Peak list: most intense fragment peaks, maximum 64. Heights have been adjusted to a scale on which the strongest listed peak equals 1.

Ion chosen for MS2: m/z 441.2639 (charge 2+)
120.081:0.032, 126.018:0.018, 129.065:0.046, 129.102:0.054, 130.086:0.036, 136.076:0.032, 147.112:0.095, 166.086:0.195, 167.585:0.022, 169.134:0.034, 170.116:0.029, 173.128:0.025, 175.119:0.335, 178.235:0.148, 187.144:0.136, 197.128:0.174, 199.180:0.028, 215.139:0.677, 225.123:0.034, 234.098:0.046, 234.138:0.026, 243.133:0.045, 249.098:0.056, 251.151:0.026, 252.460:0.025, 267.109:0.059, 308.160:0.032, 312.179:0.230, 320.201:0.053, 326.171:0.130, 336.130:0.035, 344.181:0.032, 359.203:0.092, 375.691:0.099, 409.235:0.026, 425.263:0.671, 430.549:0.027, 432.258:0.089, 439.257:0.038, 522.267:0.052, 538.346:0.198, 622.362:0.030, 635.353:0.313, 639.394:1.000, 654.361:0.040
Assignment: EITIIHR (prob. 0.95)
PTMs: none; Calculated mass: 880.5131 Da; Error: +0.2 ppm; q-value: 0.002
Ions assigned:
mz,ion
175.119,y1
312.179,y2
425.263,y3
538.346,y4
639.394,y5
320.201,y5(2+)
243.133,b2
344.181,b3
622.362,y5-NH3
225.123,b2-H2O
326.171,b3-H2O
439.257,b4-H2O
215.139,a2
432.258,precursor-H2O(2+)
251.151,int(IH)

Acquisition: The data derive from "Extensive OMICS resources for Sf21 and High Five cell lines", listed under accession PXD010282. The study's record names Spodoptera frugiperda and Trichoplusia ni. The protease used was trypsin. Note that fragments of known charge are reported as if singly charged.